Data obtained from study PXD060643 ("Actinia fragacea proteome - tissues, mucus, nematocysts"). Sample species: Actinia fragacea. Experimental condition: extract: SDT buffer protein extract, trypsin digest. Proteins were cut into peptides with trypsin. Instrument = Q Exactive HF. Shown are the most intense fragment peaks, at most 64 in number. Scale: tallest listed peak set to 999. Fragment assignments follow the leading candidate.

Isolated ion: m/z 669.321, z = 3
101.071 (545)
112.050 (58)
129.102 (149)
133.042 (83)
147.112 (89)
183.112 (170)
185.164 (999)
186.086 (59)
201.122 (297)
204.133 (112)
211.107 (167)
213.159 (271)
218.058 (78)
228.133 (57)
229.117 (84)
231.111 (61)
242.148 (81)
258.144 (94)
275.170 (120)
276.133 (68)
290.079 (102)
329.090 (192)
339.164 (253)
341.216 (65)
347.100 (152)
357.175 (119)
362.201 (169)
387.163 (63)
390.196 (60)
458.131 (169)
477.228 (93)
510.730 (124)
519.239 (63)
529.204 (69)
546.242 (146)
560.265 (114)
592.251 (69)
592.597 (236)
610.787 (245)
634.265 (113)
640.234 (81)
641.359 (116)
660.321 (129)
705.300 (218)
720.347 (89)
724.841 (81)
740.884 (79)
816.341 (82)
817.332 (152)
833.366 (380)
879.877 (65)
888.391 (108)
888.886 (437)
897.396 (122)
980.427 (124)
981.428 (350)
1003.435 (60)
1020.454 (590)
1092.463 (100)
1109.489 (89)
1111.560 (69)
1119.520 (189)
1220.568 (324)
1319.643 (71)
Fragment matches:
- 147.112: y1 +K
- 204.133: y2 +G
- 362.201: y4 +GT
- 477.228: y5 +D
- 592.251: y6 +D
- 720.347: y7 +K
- 1020.454: y10 +GQD
- 510.730: y10^2+
- 1119.520: y11 +V
- 560.265: y11^2+
- 1220.568: y12 +T
- 610.787: y12^2+
- 1319.643: y13 +V
- 660.321: y13^2+
- 724.841: y14^2+ +E
- 833.366: y16^2+ +GC[Carbamidomethyl]
- 897.396: y17^2+ +Q
- 213.159: b2 +VI
- 341.216: b3 +Q
- 129.102: y1-H2O
- 1003.435: y10-NH3
- 888.391: y17-H2O^2+
- 888.886: y17-NH3^2+
- 185.164: a2
- 183.112: internal VT-H2O
- 186.086: internal QG
- 201.122: internal VT
- 218.058: internal GC[Carbamidomethyl]
- 242.148: internal IQ
- 258.144: internal TVG
- 290.079: internal C[Carbamidomethyl]E
- 329.090: internal GC[Carbamidomethyl]E-H2O
- 347.100: internal GC[Carbamidomethyl]E
- 101.071: imm Q
- 133.042: imm C(cam)
Candidates, best first:
  VIQGC[Carbamidomethyl]EVTVGQDKDDGTGK | very strong
Elemental formula: C81H136N24O33S | Bonds covered: 13 of 18
Another precursor seems to contribute: EVQFQADEDQK, charge 2, m/z 668.80; its peaks: b2 229.117, y2 275.170, b3 357.175, y3 390.196, y4 519.239, y5 634.265, y6 705.300, y8 980.427